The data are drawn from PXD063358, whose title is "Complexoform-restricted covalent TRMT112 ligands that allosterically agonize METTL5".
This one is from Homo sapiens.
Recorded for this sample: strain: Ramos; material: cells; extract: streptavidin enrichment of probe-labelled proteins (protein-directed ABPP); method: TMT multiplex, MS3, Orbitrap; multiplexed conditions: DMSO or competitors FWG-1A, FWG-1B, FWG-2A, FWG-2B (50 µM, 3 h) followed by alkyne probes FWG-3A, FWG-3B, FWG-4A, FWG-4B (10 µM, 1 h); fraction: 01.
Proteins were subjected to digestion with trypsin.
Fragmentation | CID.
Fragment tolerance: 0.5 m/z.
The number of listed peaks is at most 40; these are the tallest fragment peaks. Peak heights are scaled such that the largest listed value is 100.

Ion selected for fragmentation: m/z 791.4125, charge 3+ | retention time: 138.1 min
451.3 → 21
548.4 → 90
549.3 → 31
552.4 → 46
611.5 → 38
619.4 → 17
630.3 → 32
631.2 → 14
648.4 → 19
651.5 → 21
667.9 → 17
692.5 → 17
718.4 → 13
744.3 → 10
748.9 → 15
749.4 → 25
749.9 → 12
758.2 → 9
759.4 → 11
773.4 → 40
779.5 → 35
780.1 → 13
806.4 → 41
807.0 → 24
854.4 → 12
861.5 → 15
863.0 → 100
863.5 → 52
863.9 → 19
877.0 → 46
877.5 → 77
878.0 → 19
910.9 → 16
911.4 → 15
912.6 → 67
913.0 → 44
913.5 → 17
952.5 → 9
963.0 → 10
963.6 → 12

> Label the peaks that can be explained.
451.3 -> y1; 552.4 -> y2; 651.5 -> y3; 779.5 -> y4; 611.5 -> y8²⁺; 667.9 -> y9²⁺; 749.4 -> y10²⁺; 806.4 -> y11²⁺; 863.0 -> y12²⁺; 912.6 -> y13²⁺; 963.0 -> y14²⁺; 648.4 -> b6; 861.5 -> b15²⁺; 910.9 -> b16²⁺; 630.3 -> b6-H2O; 952.5 -> b17-H2O²⁺; 631.2 -> b6-H2O 13C

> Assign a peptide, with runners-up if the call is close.
SDMNTVLNYIFSHAQVTK(+304.21), probability 0.99

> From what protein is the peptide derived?
Acetyl-CoA carboxylase 1 (ACACA, Q13085), residues 1019 to 1036.

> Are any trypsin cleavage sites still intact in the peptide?
Count: 0.

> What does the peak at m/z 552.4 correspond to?
What appears at m/z 552.4 is y2, namely the last 2 residues (TK), charge 1+.